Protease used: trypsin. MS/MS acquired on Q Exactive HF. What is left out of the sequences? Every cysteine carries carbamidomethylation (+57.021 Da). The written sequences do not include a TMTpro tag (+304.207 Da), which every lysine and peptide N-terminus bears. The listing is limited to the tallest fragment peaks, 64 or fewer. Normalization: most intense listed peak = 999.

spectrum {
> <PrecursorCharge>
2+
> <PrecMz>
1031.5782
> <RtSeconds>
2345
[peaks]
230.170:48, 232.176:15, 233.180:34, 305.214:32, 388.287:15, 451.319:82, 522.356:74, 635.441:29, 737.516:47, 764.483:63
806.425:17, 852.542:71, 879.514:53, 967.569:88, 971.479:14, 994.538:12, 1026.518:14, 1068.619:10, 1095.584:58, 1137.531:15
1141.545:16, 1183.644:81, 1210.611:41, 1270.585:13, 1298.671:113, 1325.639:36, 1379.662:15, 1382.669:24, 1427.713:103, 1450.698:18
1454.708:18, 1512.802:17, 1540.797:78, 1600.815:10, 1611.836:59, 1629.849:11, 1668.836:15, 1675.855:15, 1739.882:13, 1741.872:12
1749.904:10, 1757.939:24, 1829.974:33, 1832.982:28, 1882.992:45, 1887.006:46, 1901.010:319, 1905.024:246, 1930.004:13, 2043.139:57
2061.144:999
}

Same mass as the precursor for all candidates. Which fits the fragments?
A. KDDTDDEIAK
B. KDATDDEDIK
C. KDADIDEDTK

KDDTDDEIAK, labeled A.

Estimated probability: 99%
Matched peaks: whole tag (305.214); y1 (451.319); y2 (522.356); y3 (635.441); b1 (737.516); y4 (764.483); b9++ (806.425); b2 (852.542); y5 (879.514); b3 (967.569); y6 (994.538); b4 (1068.619); y7 (1095.584); b5 (1183.644); y8 (1210.611); b6 (1298.671); y9 (1325.639); b7 (1427.713); a8 (1512.802); b8 (1540.797); b9 (1611.836)